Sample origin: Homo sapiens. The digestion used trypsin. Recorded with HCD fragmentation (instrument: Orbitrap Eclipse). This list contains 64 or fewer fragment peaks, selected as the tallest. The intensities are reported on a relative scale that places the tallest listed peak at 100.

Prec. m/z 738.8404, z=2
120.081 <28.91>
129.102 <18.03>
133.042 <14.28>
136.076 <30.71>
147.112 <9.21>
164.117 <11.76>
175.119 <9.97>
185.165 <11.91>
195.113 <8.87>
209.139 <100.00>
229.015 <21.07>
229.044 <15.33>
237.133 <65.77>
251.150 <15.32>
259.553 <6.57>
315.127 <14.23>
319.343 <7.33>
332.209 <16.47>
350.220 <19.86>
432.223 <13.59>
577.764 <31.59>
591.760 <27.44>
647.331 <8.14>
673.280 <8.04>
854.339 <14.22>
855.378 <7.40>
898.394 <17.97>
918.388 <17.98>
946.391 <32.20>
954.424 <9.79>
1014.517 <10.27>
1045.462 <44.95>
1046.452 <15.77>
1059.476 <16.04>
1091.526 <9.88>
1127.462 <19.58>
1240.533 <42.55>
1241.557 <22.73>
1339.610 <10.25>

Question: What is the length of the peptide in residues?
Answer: Peptide length = 11 residues.

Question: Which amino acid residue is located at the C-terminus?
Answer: Tyrosine [Y].

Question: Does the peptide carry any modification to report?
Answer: Yes. What should be reported: carbamidomethylation on C4 and carbamidomethylation on C7.

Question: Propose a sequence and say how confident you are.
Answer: HVIC(+57.02)LDC(+57.02)FHLY
Match confidence: very high

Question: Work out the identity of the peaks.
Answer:
ion	m/z
y3	432.223
y6	854.339
y8	1127.462
y9	1240.533
y10	1339.610
b2	237.133
b3	350.220
b7	898.394
b8	1045.462
b9++	591.760
b3-H2O	332.209
a2	209.139
int(HL)	251.150
F immonium	120.081
C(cam) immonium	133.042
Y immonium	136.076

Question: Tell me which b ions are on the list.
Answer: b2, b3, b7, b8 and b9.

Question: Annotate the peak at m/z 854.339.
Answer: The ion at m/z 854.339 is y6, corresponding to the last 6 residues (DCFHLY), charge 1+.

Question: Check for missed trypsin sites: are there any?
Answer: None were missed.

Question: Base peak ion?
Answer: Ion: a2. m/z: 209.139. Corresponds to the first 2 residues (HV), charge 1+, minus CO.